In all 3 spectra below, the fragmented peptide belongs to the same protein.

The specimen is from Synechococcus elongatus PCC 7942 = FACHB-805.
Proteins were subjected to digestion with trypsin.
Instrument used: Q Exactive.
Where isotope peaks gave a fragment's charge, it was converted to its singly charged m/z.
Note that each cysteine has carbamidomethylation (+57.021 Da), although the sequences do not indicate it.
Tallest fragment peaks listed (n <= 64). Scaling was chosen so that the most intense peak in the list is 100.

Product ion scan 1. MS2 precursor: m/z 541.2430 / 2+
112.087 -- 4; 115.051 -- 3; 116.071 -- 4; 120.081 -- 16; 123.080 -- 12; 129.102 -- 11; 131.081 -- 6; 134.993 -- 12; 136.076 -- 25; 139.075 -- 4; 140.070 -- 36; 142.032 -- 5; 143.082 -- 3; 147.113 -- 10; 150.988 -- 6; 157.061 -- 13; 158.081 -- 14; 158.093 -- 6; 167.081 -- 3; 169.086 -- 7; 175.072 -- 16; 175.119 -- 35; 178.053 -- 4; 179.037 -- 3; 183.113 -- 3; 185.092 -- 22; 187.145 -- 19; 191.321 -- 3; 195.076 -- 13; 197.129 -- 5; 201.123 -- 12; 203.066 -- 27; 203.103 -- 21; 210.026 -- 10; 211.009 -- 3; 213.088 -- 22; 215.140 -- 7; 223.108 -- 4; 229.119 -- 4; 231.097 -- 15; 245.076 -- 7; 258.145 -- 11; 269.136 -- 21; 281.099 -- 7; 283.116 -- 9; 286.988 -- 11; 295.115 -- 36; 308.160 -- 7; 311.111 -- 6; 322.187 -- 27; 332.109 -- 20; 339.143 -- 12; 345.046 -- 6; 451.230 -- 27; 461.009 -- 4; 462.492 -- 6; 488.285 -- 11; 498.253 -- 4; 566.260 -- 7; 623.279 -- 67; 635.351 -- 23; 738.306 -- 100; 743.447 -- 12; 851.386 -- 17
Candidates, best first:
* ETIDGDEFR [99%]
Peak identities:
175.119  y1+
322.187  y2+
451.230  y3+
566.260  y4+
623.279  y5+
738.306  y6+
851.386  y7+
231.097  b2+
158.093  y1-NH3+
213.088  b2-H2O+
203.103  a2+
112.087  Imm-R-NH3
120.081  Imm-F

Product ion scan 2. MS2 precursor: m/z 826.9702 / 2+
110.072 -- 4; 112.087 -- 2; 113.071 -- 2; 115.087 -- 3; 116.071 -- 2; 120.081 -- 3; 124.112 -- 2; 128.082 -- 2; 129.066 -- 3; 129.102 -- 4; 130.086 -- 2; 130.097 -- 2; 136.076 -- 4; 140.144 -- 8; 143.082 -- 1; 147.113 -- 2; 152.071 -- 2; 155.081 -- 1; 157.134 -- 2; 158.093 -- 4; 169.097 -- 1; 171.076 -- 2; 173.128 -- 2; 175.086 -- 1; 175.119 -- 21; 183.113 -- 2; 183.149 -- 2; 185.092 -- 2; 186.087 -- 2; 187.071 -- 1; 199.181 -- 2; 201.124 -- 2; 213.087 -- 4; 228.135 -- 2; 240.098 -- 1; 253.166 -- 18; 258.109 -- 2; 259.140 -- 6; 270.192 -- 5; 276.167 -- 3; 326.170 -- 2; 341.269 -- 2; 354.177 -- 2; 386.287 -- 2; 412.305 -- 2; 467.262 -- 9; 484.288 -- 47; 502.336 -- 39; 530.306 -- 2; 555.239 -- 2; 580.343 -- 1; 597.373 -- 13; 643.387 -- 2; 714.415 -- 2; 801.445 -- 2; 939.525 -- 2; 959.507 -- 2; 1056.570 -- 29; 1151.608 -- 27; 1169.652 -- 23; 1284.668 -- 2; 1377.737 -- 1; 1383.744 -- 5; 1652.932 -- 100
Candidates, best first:
* LRVDLPGTSPDLITR [99%]
Peak identities:
175.119  y1+
276.167  y2+
502.336  y4+
714.415  y6+
801.445  y7+
959.507  y9+
1056.570  y10+
1169.652  y11+
1284.668  y12+
1383.744  y13+
270.192  b2+
484.288  b4+
597.373  b5+
939.525  b9+
1151.608  b11+
158.093  y1-NH3+
259.140  y2-NH3+
253.166  b2-NH3+
467.262  b4-NH3+
580.343  b5-NH3+
341.269  a3+
1652.932  precursor+
155.081  int(PG)
185.092  int(SP)
213.087  int(PD)
326.170  int(DLP)
555.239  int(PGTSPD)
112.087  Imm-R-NH3

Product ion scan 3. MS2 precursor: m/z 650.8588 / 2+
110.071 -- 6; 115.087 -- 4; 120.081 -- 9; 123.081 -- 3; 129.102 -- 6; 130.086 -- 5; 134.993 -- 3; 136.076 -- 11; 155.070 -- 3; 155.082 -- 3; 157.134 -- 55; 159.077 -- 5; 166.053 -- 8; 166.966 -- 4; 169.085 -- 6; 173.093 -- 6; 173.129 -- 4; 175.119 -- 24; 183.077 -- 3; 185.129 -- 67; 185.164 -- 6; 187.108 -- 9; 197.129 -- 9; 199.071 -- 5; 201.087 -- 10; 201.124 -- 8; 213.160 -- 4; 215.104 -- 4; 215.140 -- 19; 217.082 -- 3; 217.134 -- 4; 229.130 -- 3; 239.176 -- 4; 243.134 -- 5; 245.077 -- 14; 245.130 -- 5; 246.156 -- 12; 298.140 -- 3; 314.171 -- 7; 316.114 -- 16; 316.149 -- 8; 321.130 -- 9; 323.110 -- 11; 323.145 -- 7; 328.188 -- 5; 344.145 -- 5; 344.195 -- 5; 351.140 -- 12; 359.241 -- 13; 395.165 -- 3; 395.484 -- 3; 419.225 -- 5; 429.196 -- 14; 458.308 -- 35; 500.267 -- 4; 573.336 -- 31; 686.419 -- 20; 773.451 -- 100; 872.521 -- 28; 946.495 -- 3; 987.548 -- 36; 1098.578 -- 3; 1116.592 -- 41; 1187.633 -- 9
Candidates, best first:
* LAEDVSLDVIAR [99%]
Peak identities:
175.119  y1+
246.156  y2+
359.241  y3+
458.308  y4+
573.336  y5+
686.419  y6+
773.451  y7+
872.521  y8+
987.548  y9+
1116.592  y10+
1187.633  y11+
185.129  b2+
314.171  b3+
429.196  b4+
229.130  y2-NH3+
1098.578  y10-H2O+
157.134  a2+
173.093  int(AE-CO)
173.129  int(SL-CO)
183.077  int(AE-H2O)
185.164  int(VI-CO)
187.108  int(VS)
201.087  int(AE)
201.124  int(SL)
213.160  int(VI)
215.104  int(DV)
217.082  int(ED-CO)
245.077  int(ED)
298.140  int(SLD-H2O)
316.114  int(AED)
316.149  int(SLD)
328.188  int(LDV)
344.145  int(EDV)

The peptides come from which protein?
ATP-dependent zinc metalloprotease FtsH (ftsH, Q31PP7).

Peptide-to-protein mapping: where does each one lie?
LRVDLPGTSPDLITR (86-100), LAEDVSLDVIAR (362-373), ETIDGDEFR (602-610).

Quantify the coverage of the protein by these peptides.
In residues: 36 of 630, or 6%.